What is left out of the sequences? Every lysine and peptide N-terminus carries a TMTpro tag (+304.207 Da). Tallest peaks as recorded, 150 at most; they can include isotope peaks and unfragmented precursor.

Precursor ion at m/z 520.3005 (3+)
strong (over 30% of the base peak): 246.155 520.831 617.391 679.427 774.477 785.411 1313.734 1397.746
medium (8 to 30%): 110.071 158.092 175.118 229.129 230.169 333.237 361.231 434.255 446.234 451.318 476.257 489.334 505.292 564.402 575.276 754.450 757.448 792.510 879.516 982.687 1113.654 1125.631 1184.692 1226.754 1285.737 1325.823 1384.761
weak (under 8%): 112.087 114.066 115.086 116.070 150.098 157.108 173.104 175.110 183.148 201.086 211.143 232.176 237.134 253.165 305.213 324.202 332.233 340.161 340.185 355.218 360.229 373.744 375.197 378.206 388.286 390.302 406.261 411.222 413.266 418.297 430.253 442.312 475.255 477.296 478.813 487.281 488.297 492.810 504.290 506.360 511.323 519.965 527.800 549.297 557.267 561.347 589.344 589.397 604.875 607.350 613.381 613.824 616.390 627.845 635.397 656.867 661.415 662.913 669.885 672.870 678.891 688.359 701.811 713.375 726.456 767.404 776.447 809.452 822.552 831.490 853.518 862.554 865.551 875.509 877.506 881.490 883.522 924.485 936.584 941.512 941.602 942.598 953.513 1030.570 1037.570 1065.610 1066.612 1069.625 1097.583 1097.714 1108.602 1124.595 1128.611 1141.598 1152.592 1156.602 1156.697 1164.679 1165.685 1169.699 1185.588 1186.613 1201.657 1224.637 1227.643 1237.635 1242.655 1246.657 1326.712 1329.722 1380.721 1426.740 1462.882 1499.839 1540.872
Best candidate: EALRPLEAEAR
Estimated confidence: very strong, 99%
Chemical formula: C61[13C]7H116N18[15N]2O21
Calculated mass: 1557.8799 Da
Precursor mass error: -0.2 ppm
Intensity explained: 49%
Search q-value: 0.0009
Protein: Syncoilin (Sync, Q9EPM5)
Protein's organism: Mus musculus
Neutral mass: 1557.880 Da
Interpreted peaks: [(175.118, "y1"), (246.155, "y2"), (375.197, "y3"), (446.234, "y4"), (575.276, "y5"), (688.359, "y6"), (785.411, "y7"), (941.512, "y8"), (527.800, "y9(2+)"), (1125.631, "y10"), (434.255, "b1"), (505.292, "b2"), (774.477, "b4"), (492.810, "b6(2+)"), (1113.654, "b7"), (1184.692, "b8"), (1313.734, "b9"), (1384.761, "b10"), (157.108, "y1-18"), (158.092, "y1-17"), (229.129, "y2-17"), (557.267, "y5-18"), (767.404, "y7-18"), (924.485, "y8-17"), (1037.570, "y9-17"), (1108.602, "y10-17"), (487.281, "b2-18"), (757.448, "b4-17"), (853.518, "b5-18"), (406.261, "a1"), (477.296, "a2"), (1156.697, "a8"), (1285.737, "a9"), (183.148, "internal-PL-28"), (201.086, "internal-EA"), (211.143, "internal-PL"), (340.185, "internal-PLE"), (411.222, "internal-PLEA"), (112.087, "R-17 immonium"), (305.213, "cleaved tag")]

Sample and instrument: Sample source (organism): Mus musculus. Recorded for this sample: strain: C57BL/6J; genotype: wild type; mixed in run: ages 6, 15, 24 and 30 months. Proteolytic enzyme: trypsin. Acquisition instrument: Orbitrap Fusion Lumos.